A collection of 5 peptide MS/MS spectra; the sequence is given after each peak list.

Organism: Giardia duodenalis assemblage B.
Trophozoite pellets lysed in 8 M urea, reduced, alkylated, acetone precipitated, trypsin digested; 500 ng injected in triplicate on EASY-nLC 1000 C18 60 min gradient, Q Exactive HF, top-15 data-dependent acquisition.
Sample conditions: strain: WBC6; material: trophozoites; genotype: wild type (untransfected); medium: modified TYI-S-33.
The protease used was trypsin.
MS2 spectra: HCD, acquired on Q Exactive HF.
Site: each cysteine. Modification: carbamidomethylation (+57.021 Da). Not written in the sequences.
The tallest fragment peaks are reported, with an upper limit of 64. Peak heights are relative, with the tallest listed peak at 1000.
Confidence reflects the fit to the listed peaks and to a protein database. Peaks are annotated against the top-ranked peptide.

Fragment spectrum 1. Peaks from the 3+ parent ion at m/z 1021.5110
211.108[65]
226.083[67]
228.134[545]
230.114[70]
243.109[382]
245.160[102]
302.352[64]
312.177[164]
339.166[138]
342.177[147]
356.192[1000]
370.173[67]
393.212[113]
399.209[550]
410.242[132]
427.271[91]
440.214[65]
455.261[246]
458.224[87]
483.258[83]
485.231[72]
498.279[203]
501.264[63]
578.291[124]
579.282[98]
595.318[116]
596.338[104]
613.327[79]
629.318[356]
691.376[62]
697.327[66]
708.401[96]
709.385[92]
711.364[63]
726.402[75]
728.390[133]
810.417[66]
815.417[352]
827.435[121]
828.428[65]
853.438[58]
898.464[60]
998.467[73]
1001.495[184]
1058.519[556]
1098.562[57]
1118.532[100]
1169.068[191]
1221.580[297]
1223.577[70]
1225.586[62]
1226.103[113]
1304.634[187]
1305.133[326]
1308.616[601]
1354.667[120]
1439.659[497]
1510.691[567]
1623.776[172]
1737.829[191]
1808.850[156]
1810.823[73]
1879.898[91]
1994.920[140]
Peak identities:
312.177 y2 +HR
399.209 y3 +S
498.279 y4 +V
629.318 y5 +M
728.390 y6 +V
815.417 y7 +S
1001.495 y8 +W
1058.519 y9 +G
1221.580 y10 +Y
1308.616 y11 +S
1439.659 y12 +M
1510.691 y13 +A
1623.776 y14 +L
1737.829 y15 +N
1808.850 y16 +A
1879.898 y17 +A
1994.920 y18 +D
1118.532 y21^2 +GAI
1169.068 y22^2 +T
1304.634 y25^2 +GTI
228.134 b2 +IN
356.192 b3 +Q
455.261 b4 +V
613.327 b6 +GT
711.364 y6-NH3
211.108 b2-NH3
339.166 b3-NH3
595.318 b6-H2O
708.401 b7-H2O
709.385 b7-NH3
230.114 int TGA
243.109 int NQ
342.177 int NQV
1305.133 y25^2+i
Best match: INQVGTITGAIDAANLAMSYGWSVMVSHR (prob. 0.99)
Theoretical neutral mass: 3061.5114 Da; Mass error: -0.1 ppm; Measured neutral mass: 3061.511 Da; Stretches of unproven order: I1-N2, G5-T6, G9-I11, H28-R29

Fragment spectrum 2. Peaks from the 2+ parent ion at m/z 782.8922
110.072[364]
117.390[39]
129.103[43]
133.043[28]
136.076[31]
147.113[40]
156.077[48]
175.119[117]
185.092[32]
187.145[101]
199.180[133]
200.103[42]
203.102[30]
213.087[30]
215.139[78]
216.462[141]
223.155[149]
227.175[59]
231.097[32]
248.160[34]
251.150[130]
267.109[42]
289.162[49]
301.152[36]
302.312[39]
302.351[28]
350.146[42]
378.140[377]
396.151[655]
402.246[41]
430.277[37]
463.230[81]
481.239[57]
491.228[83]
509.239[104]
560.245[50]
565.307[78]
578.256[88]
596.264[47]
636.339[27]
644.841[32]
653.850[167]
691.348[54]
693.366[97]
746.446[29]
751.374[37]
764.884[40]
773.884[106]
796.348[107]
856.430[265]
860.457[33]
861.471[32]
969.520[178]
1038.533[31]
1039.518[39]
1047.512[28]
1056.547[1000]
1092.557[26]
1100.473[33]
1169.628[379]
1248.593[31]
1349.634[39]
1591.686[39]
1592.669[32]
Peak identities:
175.119 y1 +R
289.162 y2 +N
402.246 y3 +L
565.307 y4 +Y
693.366 y5 +Q
856.430 y6 +Y
969.520 y7 +L
1056.547 y8 +S
1169.628 y9 +I
653.850 y10^2 +H
396.151 b3 +EEH
509.239 b4 +I
596.264 b5 +S
1038.533 y8-H2O
1039.518 y8-NH3
644.841 y10-H2O^2
378.140 b3-H2O
491.228 b4-H2O
578.256 b5-H2O
691.348 b6-H2O
231.097 a2
481.239 a4
773.884 p-H2O^2
223.155 int HI-CO
251.150 int HI
267.109 int EH
110.072 imm H
136.076 imm Y
Best match: EEHISLYQYLNR (prob. 0.99)
Theoretical neutral mass: 1563.7682 Da; Mass error: +1.1 ppm; Measured neutral mass: 1563.770 Da; Stretches of unproven order: none

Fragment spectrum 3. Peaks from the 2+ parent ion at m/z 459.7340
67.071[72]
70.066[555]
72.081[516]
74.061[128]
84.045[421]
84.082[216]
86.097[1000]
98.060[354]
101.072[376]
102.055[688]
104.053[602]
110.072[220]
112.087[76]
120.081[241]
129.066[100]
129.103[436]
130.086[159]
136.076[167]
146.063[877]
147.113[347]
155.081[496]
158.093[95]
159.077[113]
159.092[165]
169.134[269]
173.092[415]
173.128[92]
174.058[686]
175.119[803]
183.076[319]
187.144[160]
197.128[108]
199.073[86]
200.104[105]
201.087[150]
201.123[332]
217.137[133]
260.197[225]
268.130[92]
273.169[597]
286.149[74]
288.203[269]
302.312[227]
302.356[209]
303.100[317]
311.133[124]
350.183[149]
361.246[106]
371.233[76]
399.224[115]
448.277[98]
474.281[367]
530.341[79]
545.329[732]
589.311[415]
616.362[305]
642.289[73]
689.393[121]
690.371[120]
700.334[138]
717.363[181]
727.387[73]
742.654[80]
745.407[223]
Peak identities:
147.113 y1 +K
260.197 y2 +I
361.246 y3 +T
448.277 y4 +S
545.329 y5 +P
273.169 y5^2
616.362 y6 +A
745.407 y7 +E
174.058 b1 +(ac)-M
303.100 b2 +E
129.103 y1-H2O
130.086 y1-NH3
146.063 a1
399.224 int PSTI
70.066 imm P
74.061 imm T
84.045 imm E-H2O
84.082 imm K-NH3
86.097 imm L/I
102.055 imm E
104.053 imm M
Best match: (ac)-MEAPSTIK (prob. 0.99)
Theoretical neutral mass: 917.4528 Da; Mass error: +0.7 ppm; Measured neutral mass: 917.453 Da; Stretches of unproven order: none

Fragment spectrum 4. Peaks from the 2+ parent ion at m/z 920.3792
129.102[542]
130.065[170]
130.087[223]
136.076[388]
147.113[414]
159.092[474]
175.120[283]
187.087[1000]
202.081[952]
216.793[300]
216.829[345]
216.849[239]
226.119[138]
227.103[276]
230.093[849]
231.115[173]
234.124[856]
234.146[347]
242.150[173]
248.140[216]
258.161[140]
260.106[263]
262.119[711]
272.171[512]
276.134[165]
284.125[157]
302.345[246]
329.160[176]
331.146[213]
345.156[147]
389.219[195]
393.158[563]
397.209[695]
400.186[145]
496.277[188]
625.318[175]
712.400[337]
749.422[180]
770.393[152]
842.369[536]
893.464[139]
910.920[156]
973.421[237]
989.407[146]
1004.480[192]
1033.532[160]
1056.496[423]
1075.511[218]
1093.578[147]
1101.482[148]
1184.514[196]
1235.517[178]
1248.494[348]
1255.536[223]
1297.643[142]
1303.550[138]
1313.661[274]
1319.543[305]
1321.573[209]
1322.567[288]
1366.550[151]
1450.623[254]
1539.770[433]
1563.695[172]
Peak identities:
147.113 y1 +K
234.146 y2 +S
397.209 y3 +Y
496.277 y4 +V
625.318 y5 +E
842.369 y7 +GC
973.421 y8 +M
1101.482 y9 +Q
1248.494 y10 +M(ox)
1319.543 y11 +A
262.119 b2 +NF
393.158 b3 +M
129.102 y1-H2O
130.087 y1-NH3
1184.514 y10-CH4SO
234.124 a2
331.146 int MQA
136.076 imm Y
Best match: NFMQAM(ox)QMGCEVYSK (prob. 0.90); else NFMQAMQM(ox)GCEVYSK (prob. 0.05)
Theoretical neutral mass: 1838.7460 Da; Mass error: -1.2 ppm; Measured neutral mass: 1838.744 Da; Stretches of unproven order: N1-F2, G9-C10

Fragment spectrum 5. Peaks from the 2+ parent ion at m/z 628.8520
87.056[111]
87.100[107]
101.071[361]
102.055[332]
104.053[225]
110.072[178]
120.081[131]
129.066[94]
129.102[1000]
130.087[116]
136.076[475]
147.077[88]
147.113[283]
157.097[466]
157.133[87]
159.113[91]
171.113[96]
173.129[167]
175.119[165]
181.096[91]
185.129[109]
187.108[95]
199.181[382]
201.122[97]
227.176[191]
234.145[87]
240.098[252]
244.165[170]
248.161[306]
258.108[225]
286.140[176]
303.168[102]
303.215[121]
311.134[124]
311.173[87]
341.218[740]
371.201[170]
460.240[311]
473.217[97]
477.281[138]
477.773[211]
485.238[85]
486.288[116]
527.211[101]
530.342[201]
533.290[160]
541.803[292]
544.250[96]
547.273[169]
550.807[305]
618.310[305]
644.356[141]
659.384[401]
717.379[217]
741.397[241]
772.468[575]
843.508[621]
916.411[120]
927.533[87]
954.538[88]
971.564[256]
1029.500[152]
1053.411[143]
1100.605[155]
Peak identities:
147.113 y1 +K
303.215 y2 +R
530.342 y4 +NI
659.384 y5 +E
772.468 y6 +L
843.508 y7 +A
971.564 y8 +Q
486.288 y8^2
1100.605 y9 +E
550.807 y9^2
157.097 b2 +GV
286.140 b3 +E
485.238 b5 +QA
130.087 y1-NH3
954.538 y8-NH3
477.281 y8-H2O^2
477.773 y8-NH3^2
541.803 y9-H2O^2
129.102 a2
157.133 int AL-CO
185.129 int AL
240.098 int EQ-H2O
258.108 int EQ
87.056 imm N
101.071 imm Q
102.055 imm E
Best match: GVEQALENIRK (prob. 0.99)
Theoretical neutral mass: 1255.6884 Da; Mass error: +0.8 ppm; Measured neutral mass: 1255.689 Da; Stretches of unproven order: G1-V2, N8-I9